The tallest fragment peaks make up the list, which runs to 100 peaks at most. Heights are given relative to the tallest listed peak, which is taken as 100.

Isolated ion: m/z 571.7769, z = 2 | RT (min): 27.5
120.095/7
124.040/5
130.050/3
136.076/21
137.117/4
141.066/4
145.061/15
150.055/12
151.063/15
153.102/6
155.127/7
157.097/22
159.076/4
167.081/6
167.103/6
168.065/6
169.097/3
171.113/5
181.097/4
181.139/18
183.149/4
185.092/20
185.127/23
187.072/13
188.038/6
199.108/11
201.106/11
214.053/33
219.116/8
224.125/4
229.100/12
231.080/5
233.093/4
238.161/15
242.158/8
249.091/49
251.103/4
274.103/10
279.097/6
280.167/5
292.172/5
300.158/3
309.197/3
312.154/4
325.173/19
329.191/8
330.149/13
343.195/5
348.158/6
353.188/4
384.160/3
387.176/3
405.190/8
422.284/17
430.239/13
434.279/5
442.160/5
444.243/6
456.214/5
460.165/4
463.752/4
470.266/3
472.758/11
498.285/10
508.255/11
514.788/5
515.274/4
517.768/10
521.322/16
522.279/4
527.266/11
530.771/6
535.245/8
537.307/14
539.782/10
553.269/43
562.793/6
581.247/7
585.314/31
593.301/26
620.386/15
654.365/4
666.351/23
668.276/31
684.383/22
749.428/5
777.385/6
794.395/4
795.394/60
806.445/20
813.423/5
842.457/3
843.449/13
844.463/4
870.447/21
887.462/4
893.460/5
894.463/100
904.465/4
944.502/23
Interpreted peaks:
181.139	y1 +R[+6.0201]
309.197	y2 +Q
422.284	y3 +L
537.307	y4 +D
666.351	y5 +E
795.394	y6 +E
894.463	y7 +V
249.091	b2 +TM[+15.9949]
348.158	b3 +V
292.172	y2-NH3
777.385	y6-H2O
185.092	b2-CH4SO
231.080	b2-H2O
330.149	b3-H2O
Ranked matches:
* TM[+15.9949]VEEDLQR[+6.0201] - very high
Chemical formula: C39[13C]6H77N13O19S; Calculated mass: 1141.5381 Da; Precursor error: +1.0 ppm; Bond coverage: 7 of 8; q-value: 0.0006; Residues the ladder does not order: T1-M2

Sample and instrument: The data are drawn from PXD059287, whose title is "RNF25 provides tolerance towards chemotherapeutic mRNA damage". The sample originates from Homo sapiens. The digesting enzyme was trypsin. Run on Q Exactive Plus, fragmented with HCD.